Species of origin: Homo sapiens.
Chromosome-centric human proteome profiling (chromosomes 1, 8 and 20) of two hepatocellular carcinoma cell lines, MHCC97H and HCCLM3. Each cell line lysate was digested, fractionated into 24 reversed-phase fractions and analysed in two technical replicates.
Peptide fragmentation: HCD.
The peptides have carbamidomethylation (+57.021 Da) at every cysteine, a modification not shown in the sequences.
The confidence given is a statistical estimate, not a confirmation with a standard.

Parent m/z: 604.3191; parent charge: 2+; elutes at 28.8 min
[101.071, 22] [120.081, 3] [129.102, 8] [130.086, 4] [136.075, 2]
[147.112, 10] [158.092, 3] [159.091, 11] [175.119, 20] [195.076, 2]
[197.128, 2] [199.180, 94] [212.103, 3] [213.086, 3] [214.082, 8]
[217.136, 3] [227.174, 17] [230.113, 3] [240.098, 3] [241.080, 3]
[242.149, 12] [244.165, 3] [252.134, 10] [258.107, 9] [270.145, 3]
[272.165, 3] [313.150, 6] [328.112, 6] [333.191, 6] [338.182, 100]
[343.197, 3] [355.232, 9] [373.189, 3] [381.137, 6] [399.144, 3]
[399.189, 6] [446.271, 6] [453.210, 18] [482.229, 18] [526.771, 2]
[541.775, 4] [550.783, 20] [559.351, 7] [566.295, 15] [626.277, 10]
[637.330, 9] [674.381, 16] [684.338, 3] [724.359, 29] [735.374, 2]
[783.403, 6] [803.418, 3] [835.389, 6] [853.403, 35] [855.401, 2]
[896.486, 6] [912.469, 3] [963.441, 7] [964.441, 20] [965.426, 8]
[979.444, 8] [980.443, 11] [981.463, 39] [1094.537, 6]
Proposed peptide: IIQESALDYR
Match confidence: confident
Alternative assignments: n/a
Chemical formula: C53H86N14O18
Theoretical neutral mass: 1206.6245 Da
Error: -0.7 ppm
Matched intensity: 68%
From protein: Golgi apparatus protein 1 (GLG1, Q92896)
Peak identities: y2 at 338.182 | a2 at 199.180 | y8 at 981.463 | y7 at 853.403 | y6 at 724.359 | imm(Q) at 101.071 | y8-17 at 964.441 | y1 at 175.119 | y8-18(2+) at 482.229 | y3 at 453.210 | b2 at 227.174 | y4 at 566.295 | internal IQ at 242.149 | b3 at 355.232 | internal QE at 258.107 | y5 at 637.330 | y8-18 at 963.441 | y7-18 at 835.389 | y9 at 1094.537 | internal QE-28 at 230.113 | internal QE-18 at 240.098 | y1-17 at 158.092 | imm(Y) at 136.075